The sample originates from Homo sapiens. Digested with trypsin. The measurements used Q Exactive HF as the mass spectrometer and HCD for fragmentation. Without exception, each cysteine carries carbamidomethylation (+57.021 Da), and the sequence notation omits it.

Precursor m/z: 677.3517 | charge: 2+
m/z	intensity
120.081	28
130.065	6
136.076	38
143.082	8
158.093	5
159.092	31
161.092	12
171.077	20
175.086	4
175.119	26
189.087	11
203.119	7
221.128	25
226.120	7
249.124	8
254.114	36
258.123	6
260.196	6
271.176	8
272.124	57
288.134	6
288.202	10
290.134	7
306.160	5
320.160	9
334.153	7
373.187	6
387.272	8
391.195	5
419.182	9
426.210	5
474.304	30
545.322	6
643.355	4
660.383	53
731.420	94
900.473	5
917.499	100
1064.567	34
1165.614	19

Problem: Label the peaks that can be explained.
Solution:
* 175.119 = y1+ +R
* 288.202 = y2+ +L
* 387.272 = y3+ +V
* 474.304 = y4+ +S
* 660.383 = y5+ +W
* 731.420 = y6+ +A
* 917.499 = y7+ +W
* 1064.567 = y8+ +F
* 1165.614 = y9+ +T
* 189.087 = b2+ +ST
* 290.134 = b3+ +T
* 158.093 = y1-NH3+
* 271.176 = y2-NH3+
* 643.355 = y5-NH3+
* 900.473 = y7-NH3+
* 171.077 = b2-H2O+
* 272.124 = b3-H2O+
* 161.092 = a2+
* 221.128 = internal TF-CO
* 249.124 = internal TF
* 258.123 = internal WA
* 306.160 = internal FW-CO
* 334.153 = internal FW
* 373.187 = internal WSV
* 120.081 = Imm-F
* 159.092 = Imm-W

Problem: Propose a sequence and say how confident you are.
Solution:
#1 STTFWAWSVLR, 0.99

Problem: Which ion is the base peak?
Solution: Identity of m/z 917.499: y7+ - the last 7 residues (WAWSVLR), charge 1+.

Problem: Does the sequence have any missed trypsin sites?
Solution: Count: 0.

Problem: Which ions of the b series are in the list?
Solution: b2 and b3.

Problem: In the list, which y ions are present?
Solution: y1, y2, y3, y4, y5, y6, y7, y8 and y9.